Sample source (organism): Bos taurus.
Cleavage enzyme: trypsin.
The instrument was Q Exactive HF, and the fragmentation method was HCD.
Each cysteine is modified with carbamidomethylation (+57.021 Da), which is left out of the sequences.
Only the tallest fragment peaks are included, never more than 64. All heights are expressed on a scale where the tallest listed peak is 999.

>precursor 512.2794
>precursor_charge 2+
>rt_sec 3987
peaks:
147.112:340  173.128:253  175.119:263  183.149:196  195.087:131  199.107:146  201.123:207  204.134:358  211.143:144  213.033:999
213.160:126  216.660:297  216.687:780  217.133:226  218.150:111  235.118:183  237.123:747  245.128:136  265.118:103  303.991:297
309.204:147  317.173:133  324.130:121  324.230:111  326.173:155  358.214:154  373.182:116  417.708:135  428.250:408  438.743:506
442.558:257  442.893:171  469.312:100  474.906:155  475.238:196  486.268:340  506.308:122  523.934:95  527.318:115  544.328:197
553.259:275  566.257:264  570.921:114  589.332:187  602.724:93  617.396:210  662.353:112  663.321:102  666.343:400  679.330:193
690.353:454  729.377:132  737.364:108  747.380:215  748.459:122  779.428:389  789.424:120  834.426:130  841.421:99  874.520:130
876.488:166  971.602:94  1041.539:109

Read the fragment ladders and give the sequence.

Precursor neutral mass is 1022.544 Da (m/z 512.2794, charge state 2+).

y ions: C-terminus first, starting mass water plus a proton (19.018):
y1 147.112: +128.094 = K
y2 204.134: +57.022 = G
y 553.259: +349.125 = possibly W + Y (order not shown)
y 666.343: +113.084 = L/I
y 779.428: +113.085 = L/I
y 876.488: +97.060 = P
Remaining mass between the last y ion and MH+: 147.06 = F

From a start of one proton (1.007), the b ions read from the N-terminal end:
b2 245.128: +244.121 = possibly F + P, or L/I + M (order not shown)
b3 358.214: +113.086 = L/I

Sequence with mass gaps: FPLL[349.125]GK. I and L are not distinguished.

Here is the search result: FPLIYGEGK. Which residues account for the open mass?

Gap 349.125 -> YGE (349.127)
Its calculated mass is 1022.544 Da, and the precursor gives 1022.544.

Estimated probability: 0.99
Annotation: 438.74 [y8++] | 666.34 [y6] | 779.43 [y7] | 204.13 [y2] | 147.11 [y1] | 553.26 [y5] | 217.13 [a2] | 876.49 [y8] | 358.21 [b3] | 245.13 [b2] | 324.23 [internal PLI]
Looks chimeric with: RTDIFGVEETAIGK/3 at m/z 512.61, with 373.18 [b3] | 486.27 [b4] | 690.35 [b6] | 789.42 [b7]